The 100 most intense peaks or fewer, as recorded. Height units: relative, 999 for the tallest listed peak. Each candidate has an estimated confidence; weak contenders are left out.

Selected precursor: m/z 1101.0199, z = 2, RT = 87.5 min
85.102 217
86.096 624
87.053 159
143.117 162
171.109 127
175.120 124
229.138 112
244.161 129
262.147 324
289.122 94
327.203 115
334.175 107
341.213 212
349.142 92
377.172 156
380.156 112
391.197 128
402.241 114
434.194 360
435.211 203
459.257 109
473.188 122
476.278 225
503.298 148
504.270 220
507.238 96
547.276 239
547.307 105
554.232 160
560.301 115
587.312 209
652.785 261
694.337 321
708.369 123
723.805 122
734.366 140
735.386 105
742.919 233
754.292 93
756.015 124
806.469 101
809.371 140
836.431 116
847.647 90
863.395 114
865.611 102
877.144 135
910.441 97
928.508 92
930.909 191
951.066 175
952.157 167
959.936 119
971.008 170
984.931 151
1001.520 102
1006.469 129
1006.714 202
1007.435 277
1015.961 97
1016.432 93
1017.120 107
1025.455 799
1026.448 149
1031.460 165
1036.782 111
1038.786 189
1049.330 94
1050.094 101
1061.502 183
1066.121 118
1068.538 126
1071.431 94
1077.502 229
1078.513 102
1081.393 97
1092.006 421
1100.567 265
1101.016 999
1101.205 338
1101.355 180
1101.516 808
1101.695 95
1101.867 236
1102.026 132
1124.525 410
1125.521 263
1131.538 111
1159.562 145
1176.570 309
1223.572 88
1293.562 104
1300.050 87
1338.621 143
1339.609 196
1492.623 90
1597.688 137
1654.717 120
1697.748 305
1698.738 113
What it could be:
#1 GILGYTEEDVVS[Formyl]TDFIGDSR (toss-up)
#2 GILGYTEEDVVST[Formyl]DFIGDSR (long shot)
The site of the modification is ambiguous.
Protein match: glyceraldehyde-3-phosphate dehydrogenase (phosphorylating) (g3pdh, A0A1S6PVK8) | Location: 102-121 | Measured neutral mass: 2200.025 Da
Annotated peaks (first sequence): [(86.096, "imm L/I"), (143.117, "a2"), (171.109, "b2"), (175.120, "y1"), (262.147, "y2"), (334.175, "LGY internal"), (341.213, "b4"), (377.172, "y3"), (434.194, "y4"), (473.188, "EEDV internal"), (504.270, "b5"), (547.276, "y5"), (587.312, "b6-H2O"), (694.337, "y6"), (734.366, "b7"), (809.371, "y7"), (863.395, "b8"), (910.441, "y8"), (930.909, "y16++"), (1007.435, "y9-H2O"), (1015.961, "y18++"), (1025.455, "y9"), (1077.502, "b10"), (1078.513, "b10 isotope"), (1092.006, "prec-H2O++"), (1124.525, "y10"), (1125.521, "y10 isotope"), (1176.570, "b11"), (1223.572, "y11"), (1338.621, "y12"), (1654.717, "b15"), (1697.748, "y15"), (1698.738, "y15 isotope")]

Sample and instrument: Biological source: Morus alba. Conditions of this sample: material: suspension culture cells; extract: total protein, phenol extraction, tryptic digest. Digestion of the proteins employed trypsin. For these measurements the instrument was 6550 iFunnel Q-TOF LC/MS and fragmentation was done by CID.